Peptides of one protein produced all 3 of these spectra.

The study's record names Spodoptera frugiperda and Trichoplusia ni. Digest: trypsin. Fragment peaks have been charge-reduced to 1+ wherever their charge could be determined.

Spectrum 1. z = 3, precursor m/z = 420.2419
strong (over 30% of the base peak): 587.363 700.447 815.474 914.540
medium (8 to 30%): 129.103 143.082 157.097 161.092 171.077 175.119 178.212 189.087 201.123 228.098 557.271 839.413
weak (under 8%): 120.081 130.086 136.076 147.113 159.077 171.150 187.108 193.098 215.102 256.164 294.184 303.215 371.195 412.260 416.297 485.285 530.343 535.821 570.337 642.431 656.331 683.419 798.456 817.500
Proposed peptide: STGVVDLGNIKR (99%)
Peak labels:
| m/z | ion |
|---|---|
| 129.103 | GV-28 internal |
| 157.097 | GV internal |
| 159.077 | TG internal |
| 161.092 | a2 |
| 171.077 | b2-18 |
| 175.119 | y1 |
| 187.108 | VD-28 internal |
| 189.087 | b2 |
| 215.102 | VD internal |
| 228.098 | b3-18 |
| 256.164 | GVV internal |
| 294.184 | y5^2 |
| 303.215 | y2 |
| 371.195 | GVVD internal |
| 416.297 | y3 |
| 530.343 | y4 |
| 535.821 | y10^2 |
| 570.337 | y5-17 |
| 587.363 | y5 |
| 683.419 | y6-17 |
| 700.447 | y6 |
| 798.456 | y7-17 |
| 815.474 | y7 |
| 914.540 | y8 |

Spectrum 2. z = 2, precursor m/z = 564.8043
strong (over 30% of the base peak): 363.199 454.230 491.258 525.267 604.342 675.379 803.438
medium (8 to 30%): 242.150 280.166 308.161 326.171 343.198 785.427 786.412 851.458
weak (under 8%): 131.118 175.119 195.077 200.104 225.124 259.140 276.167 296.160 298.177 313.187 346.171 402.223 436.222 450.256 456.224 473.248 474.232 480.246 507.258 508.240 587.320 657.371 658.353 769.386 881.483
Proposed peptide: [-17.0265]-QTLQALQSTR (99%)
Peak labels:
| m/z | ion |
|---|---|
| 175.119 | y1 |
| 195.077 | b2-18 |
| 200.104 | QA internal |
| 242.150 | LQ internal |
| 259.140 | y2-17 |
| 276.167 | y2 |
| 298.177 | a3 |
| 308.161 | b3-18 |
| 313.187 | LQA internal |
| 326.171 | b3 |
| 343.198 | TLQ internal |
| 346.171 | y3-17 |
| 363.199 | y3 |
| 402.223 | y7^2 |
| 436.222 | b4-18 |
| 450.256 | y8-17^2 |
| 454.230 | b4 |
| 473.248 | y4-18 |
| 474.232 | y4-17 |
| 491.258 | y4 |
| 507.258 | b5-18 |
| 508.240 | b5-17 |
| 525.267 | b5 |
| 587.320 | y5-17 |
| 604.342 | y5 |
| 657.371 | y6-18 |
| 658.353 | y6-17 |
| 675.379 | y6 |
| 785.427 | y7-18 |
| 786.412 | y7-17 |
| 803.438 | y7 |

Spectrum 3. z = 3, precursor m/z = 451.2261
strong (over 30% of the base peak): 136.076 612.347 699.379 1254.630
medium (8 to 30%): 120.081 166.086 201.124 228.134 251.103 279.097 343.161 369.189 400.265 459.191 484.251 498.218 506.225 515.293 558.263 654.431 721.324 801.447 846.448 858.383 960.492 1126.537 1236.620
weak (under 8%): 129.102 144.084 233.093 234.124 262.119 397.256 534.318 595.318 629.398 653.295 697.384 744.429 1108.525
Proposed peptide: YDINFSPDRPK (99%)
Peak labels:
| m/z | ion |
|---|---|
| 120.081 | Imm-F |
| 129.102 | y1-18 |
| 136.076 | Imm-Y |
| 228.134 | IN internal |
| 234.124 | NF-28 internal |
| 251.103 | a2 |
| 262.119 | NF internal |
| 279.097 | b2 |
| 343.161 | DIN internal |
| 369.189 | PDR internal |
| 400.265 | y3 |
| 506.225 | b4 |
| 515.293 | y4 |
| 595.318 | y5-17 |
| 612.347 | y5 |
| 653.295 | b5 |
| 699.379 | y6 |
| 846.448 | y7 |
| 960.492 | y8 |

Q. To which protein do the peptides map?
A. Protein argonaute-2-like (LOC113497680, A0A7E5VYF7, Trichoplusia ni).

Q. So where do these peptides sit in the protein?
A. QTLQALQSTR (61-70), YDINFSPDRPK (294-304), STGVVDLGNIKR (369-380).

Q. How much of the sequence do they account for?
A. Out of 1071 residues, 33; that is 3%.